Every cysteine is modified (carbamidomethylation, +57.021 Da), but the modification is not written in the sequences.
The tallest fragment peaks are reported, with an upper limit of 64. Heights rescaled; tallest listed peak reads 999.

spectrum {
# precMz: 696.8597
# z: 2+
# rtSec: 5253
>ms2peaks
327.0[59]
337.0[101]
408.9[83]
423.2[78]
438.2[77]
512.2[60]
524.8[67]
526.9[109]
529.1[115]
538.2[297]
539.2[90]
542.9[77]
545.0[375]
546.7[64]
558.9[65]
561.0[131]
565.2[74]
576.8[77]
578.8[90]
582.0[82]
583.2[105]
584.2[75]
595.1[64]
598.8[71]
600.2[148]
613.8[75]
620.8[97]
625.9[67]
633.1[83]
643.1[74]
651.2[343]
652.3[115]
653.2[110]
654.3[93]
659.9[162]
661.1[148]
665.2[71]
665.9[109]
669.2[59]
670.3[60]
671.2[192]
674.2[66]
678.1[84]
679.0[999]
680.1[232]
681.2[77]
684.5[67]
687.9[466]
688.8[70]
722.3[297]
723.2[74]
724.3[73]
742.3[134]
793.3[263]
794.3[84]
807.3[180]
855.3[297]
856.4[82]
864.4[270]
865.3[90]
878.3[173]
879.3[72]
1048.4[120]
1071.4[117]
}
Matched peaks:
| m/z | ion |
|---|---|
| 423.2 | y3 |
| 538.2 | y4 |
| 651.2 | y5 |
| 722.3 | y6 |
| 793.3 | y7 |
| 864.4 | y8 |
| 529.1 | b5 |
| 600.2 | b6 |
| 671.2 | b7 |
| 742.3 | b8 |
| 855.3 | b9 |
| 1071.4 | b11 |
| 512.2 | b5-17 |
| 583.2 | b6-17 |
| 687.9 | precursor-18(2+) |
| 539.2 | y4+i |
| 652.3 | y5+i |
| 723.2 | y6+i |
| 794.3 | y7+i |
| 856.4 | b9+i |
| 865.3 | y8+i |
Plausible peptides: {"SAEQLAAALDTFR": "confident"}
Modified residues: none; Molecular formula: C60H97N17O21; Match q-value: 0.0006; Species: Escherichia coli; Precursor neutral mass: 1391.705 Da; Stretches of unproven order: S1-L5, F12-R13

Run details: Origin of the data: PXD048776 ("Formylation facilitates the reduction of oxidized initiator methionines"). Source organism: Escherichia coli. The study asks how formylation or acetylation of initiator methionines affects their oxidation and their enzymatic reduction by methionine sulfoxide reductases. These two runs appear to be in vitro assays of a formylated MobB N-terminal substrate reduced by MsrA or by MsrB. Sample details: method: C18 nanoLC, Orbitrap Fusion Lumos, positive mode, DDA CID. The digest was prepared with trypsin. Precursors were fragmented using CID. Fragment m/z values are accurate only to about 0.5.